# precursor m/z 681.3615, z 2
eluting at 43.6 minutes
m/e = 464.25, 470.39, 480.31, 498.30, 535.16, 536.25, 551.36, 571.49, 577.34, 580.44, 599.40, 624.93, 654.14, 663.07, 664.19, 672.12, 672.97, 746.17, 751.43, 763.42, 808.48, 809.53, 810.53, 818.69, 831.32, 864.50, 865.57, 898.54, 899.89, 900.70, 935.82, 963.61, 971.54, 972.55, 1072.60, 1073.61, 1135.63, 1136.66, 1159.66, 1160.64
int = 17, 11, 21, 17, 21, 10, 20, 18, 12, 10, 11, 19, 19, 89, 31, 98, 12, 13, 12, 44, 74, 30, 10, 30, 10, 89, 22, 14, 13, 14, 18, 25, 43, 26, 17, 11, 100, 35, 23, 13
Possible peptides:
1. ILGDVTGEISETK (prob. 99%)
Molecular formula: C58H100N14O23; Mass error: -0.1 ppm; Backbone bonds with an ion: 7 of 12; Observed mass: 1360.708 Da; Order not shown by the fragments: G3-D4, G7-E8, S10-K13
Annotated peaks: 464.25: y4, 470.39: a5, 480.31: b5-H2O, 498.30: b5, 577.34: y5, 599.40: b6, 624.93: y12++, 672.12: p-H2O++, 763.42: y7, 864.50: y8, 865.57: y8 iso1, 898.54: b9, 963.61: y9, 1135.63: y11, 1136.66: y11 iso1

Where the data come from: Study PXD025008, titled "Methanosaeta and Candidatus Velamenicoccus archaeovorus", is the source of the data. Conditions of this sample: run type: fraction series; organism: Methanosaeta and Candidatus Velamenicoccus archaeovorus (enrichment culture); material: cells; medium: methanogenic medium with limonene as carbon source; fraction: gel slice 10. Proteins were digested with trypsin. The peptide ions were fragmented by CID; the mass spectrometer was LTQ Orbitrap Velos. Fragments were measured at unit resolution, so match them within 0.5 m/z.